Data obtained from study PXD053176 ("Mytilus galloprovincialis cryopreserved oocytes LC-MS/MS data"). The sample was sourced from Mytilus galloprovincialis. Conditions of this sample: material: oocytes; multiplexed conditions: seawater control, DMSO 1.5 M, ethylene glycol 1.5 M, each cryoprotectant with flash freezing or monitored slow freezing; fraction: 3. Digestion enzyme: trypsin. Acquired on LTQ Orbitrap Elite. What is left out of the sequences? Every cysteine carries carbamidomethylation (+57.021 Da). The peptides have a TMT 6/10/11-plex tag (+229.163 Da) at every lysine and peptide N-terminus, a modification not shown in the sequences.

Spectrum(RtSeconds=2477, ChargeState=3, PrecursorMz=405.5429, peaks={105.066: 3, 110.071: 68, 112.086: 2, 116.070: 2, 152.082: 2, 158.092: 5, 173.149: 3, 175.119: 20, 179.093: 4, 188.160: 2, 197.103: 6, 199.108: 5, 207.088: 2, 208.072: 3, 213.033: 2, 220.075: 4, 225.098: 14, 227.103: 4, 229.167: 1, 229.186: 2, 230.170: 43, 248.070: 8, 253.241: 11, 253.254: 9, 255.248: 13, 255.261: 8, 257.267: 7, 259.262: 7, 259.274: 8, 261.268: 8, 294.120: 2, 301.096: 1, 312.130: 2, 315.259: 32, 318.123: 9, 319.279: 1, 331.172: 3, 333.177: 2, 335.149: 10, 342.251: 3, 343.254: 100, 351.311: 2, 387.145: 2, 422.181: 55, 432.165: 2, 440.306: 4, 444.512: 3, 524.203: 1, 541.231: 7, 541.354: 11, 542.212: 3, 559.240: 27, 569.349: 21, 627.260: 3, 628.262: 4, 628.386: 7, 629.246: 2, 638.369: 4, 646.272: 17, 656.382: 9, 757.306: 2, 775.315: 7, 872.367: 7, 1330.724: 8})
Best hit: LPESHSCR, probability 0.99
Modifications: only the fixed ones; Theoretical neutral mass: 1213.6076 Da; Precursor error: -0.6 ppm; Matched intensity: 81%; Bond coverage: 7 of 7; Neutral mass: 1213.607 Da; Order not shown by the fragments: none
Fragment matches:
110.071,imm(H)
112.086,imm(R-NH3)
158.092,y(1)-NH3
175.119,y(1)
197.103,int SH-CO
199.108,int PE-CO
207.088,int SH-H2O
220.075,int SC-CO
225.098,int SH
227.103,int PE
230.170,intact tag
248.070,int SC
294.120,int SHS-H2O
312.130,int SHS
315.259,a(1)
318.123,y(2)-NH3
335.149,y(2)
343.254,b(1)
422.181,y(3)
440.306,b(2)
541.231,y(4)-H2O
541.354,a(3)
542.212,y(4)-NH3
559.240,y(4)
569.349,b(3)
628.262,y(5)-H2O
628.386,a(4)
629.246,y(5)-NH3
638.369,b(4)-H2O
646.272,y(5)
656.382,b(4)
757.306,y(6)-H2O
775.315,y(6)
872.367,y(7)